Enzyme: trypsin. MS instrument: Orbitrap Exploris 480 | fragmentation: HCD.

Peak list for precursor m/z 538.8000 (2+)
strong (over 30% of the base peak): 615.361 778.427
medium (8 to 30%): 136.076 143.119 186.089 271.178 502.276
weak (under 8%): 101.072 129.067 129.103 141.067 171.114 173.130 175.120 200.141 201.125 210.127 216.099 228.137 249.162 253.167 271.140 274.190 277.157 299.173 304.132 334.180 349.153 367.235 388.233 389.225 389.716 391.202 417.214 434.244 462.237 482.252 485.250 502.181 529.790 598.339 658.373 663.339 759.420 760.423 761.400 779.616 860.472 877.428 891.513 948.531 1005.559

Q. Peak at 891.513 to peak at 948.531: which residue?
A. Measured gap 57.018 versus residue mass 57.021: a match to glycine (G).

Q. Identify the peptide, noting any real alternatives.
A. AGGIYLNNVR
How sure: firm, 99%

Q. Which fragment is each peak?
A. 175.120 y1 +R | 274.190 y2 +V | 388.233 y3 +N | 502.276 y4 +N | 615.361 y5 +L | 778.427 y6 +Y | 389.716 y6++ | 891.513 y7 +I | 948.531 y8 +G | 1005.559 y9 +G | 129.067 b2 +AG | 186.089 b3 +G | 299.173 b4 +I | 462.237 b5 +Y | 485.250 y4-NH3 | 598.339 y5-NH3 | 761.400 y6-NH3 | 101.072 a2 | 271.178 a4 | 434.244 a5 | 529.790 precursor-H2O++ | 143.119 internal GI-CO | 171.114 internal GI | 200.141 internal LN-CO | 228.137 internal LN | 249.162 internal IY-CO | 277.157 internal IY | 334.180 internal GIY | 391.202 internal YLN | 136.076 Y immonium

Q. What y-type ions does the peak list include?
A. y1, y2, y3, y4, y5, y6, y7, y8 and y9.

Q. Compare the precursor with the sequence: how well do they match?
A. Theoretical m/z = 538.7960, thus error = +7.4 ppm.

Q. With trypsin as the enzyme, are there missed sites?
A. None present.

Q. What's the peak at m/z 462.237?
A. The ion b5 accounts for m/z 462.237: the first 5 residues (AGGIY), charge 1+.